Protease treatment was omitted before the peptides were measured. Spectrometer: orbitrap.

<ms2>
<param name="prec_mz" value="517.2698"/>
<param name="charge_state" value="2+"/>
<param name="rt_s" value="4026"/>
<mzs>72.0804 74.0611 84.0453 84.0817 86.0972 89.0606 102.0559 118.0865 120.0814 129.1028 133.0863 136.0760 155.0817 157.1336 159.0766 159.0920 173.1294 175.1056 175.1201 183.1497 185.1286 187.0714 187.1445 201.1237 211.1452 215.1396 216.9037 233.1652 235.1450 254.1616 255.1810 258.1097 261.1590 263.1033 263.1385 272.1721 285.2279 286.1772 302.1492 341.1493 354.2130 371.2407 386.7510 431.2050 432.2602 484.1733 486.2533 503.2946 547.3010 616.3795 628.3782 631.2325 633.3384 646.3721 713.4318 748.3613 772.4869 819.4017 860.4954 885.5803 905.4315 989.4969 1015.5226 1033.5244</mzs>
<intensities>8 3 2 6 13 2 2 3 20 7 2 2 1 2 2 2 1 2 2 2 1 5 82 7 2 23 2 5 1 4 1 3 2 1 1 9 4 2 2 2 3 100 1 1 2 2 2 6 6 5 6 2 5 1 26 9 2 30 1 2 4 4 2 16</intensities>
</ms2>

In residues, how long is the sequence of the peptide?
Length: 9 residues.

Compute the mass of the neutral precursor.
The m/z less the proton mass (1.00728), all multiplied by 2, is 1032.525 Da.

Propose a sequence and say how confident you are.
TLADFDPRV
ID confidence: 95%
Alternative assignments: none

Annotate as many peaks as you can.
Imm-V = 72.0804 | a1 = 74.0611 | Imm-L/I = 86.0972 | y1 = 118.0865 | Imm-F = 120.0814 | LA-CO internal = 157.1336 | AD-CO internal = 159.0766 | LA internal = 185.1286 | AD internal = 187.0714 | a2 = 187.1445 | b2 = 215.1396 | PR internal = 254.1616 | DF internal = 263.1033 | b3 = 286.1772 | y3-NH3 = 354.2130 | y3 = 371.2407 | y5 = 633.3384 | y6 = 748.3613 | y7 = 819.4017

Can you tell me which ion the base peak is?
Ion: y3. m/z: 371.2407. Corresponds to the last 3 residues (PRV), charge 1+.